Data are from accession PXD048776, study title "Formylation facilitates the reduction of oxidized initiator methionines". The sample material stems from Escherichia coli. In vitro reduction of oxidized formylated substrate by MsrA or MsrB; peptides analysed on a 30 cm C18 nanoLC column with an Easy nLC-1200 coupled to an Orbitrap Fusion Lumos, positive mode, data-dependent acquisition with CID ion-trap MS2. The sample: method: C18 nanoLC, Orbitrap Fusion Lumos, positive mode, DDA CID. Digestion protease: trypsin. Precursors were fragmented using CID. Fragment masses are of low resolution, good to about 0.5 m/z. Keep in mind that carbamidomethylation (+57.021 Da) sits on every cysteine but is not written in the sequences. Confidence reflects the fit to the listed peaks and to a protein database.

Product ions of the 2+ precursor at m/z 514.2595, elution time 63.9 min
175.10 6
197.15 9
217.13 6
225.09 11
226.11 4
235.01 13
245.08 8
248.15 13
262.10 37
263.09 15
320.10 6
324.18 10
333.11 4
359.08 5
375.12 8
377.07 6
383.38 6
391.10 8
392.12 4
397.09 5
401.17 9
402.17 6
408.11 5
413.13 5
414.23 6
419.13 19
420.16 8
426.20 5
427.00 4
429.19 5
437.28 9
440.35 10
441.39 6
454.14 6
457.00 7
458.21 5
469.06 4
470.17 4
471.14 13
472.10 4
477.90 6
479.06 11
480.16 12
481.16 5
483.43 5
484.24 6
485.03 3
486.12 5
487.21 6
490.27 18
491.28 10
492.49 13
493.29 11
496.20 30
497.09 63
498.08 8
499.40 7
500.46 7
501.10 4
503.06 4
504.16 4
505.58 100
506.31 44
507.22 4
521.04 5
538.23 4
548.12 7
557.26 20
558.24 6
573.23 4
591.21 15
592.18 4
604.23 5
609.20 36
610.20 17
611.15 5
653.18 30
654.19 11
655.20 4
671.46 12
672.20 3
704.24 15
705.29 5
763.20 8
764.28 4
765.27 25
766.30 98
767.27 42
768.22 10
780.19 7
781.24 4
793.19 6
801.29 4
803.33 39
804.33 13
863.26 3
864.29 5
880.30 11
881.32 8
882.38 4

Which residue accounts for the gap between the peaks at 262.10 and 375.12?
Observed 113.02, residue mass 113.08, matched to leucine or isoleucine (L/I).

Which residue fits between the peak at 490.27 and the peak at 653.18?
Taking the difference yields 162.91, in agreement with methionine (M) with dioxidation, residue mass 163.03.

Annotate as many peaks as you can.
y2 +TK: 248.15
y4 +LE: 490.27
y5 +M[+31.9898]: 653.18
y6 +L: 766.30
y7 +N: 880.30
b2 +FN: 262.10
b3 +L: 375.12
b4 +M[+31.9898]: 538.23
b2-NH3: 245.08
prec-H2O++: 505.58
y5 M+1: 654.19
y6 M+1: 767.27

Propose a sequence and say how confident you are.
FNLM[+31.9898]LETK 90%

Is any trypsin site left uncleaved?
None were missed.